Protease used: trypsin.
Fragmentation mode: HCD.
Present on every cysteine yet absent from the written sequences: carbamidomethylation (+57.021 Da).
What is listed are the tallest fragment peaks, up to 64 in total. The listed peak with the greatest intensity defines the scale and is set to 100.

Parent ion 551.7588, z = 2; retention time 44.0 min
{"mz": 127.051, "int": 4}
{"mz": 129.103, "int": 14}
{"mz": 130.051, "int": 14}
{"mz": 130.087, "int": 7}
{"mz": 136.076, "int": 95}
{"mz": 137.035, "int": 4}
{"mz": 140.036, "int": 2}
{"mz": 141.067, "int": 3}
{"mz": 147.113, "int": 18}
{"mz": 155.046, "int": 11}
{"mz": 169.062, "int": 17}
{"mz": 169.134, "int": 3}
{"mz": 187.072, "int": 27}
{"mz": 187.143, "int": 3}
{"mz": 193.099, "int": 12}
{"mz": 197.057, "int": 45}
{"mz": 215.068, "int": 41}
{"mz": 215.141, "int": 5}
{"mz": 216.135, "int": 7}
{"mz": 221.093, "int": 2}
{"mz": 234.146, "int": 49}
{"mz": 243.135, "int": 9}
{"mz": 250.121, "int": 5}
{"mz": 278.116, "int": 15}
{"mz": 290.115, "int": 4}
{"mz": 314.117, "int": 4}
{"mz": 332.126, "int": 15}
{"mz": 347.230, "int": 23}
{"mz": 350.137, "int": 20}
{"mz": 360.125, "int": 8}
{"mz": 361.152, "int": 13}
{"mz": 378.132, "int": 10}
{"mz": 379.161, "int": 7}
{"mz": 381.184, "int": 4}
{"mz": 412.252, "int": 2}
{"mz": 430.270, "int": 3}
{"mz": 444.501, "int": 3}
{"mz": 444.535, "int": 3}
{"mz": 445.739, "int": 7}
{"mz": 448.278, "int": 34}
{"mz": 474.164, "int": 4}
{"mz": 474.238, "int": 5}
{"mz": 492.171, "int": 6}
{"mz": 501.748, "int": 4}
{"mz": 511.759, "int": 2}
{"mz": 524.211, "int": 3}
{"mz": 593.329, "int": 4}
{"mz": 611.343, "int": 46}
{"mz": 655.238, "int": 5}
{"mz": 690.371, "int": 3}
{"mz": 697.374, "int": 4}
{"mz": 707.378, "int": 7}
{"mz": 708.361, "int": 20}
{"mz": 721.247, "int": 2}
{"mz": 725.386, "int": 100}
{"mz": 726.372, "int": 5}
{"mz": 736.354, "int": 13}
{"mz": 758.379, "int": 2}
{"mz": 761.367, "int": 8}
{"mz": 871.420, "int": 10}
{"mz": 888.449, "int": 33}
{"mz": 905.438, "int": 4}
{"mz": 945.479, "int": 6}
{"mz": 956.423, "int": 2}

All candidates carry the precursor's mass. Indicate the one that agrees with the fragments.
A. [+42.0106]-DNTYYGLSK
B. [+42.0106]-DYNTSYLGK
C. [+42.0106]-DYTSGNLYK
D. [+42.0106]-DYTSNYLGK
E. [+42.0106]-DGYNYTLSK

Choose E, [+42.0106]-DGYNYTLSK.

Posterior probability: 99%
Labelled peaks: [(147.113, "y1"), (234.146, "y2"), (347.230, "y3"), (448.278, "y4"), (611.343, "y5"), (725.386, "y6"), (888.449, "y7"), (945.479, "y8"), (215.068, "b2"), (378.132, "b3"), (492.171, "b4"), (655.238, "b5"), (129.103, "y1-H2O"), (130.087, "y1-NH3"), (216.135, "y2-H2O"), (430.270, "y4-H2O"), (593.329, "y5-H2O"), (707.378, "y6-H2O"), (708.361, "y6-NH3"), (871.420, "y7-NH3"), (197.057, "b2-H2O"), (360.125, "b3-H2O"), (474.164, "b4-H2O"), (130.051, "a1"), (187.072, "a2"), (350.137, "a3"), (187.143, "internal-TL-CO"), (193.099, "internal-GY-CO"), (215.141, "internal-TL"), (221.093, "internal-GY"), (250.121, "internal-YN-CO"), (278.116, "internal-YN"), (361.152, "internal-NYT-H2O"), (379.161, "internal-NYT"), (136.076, "imm Y")]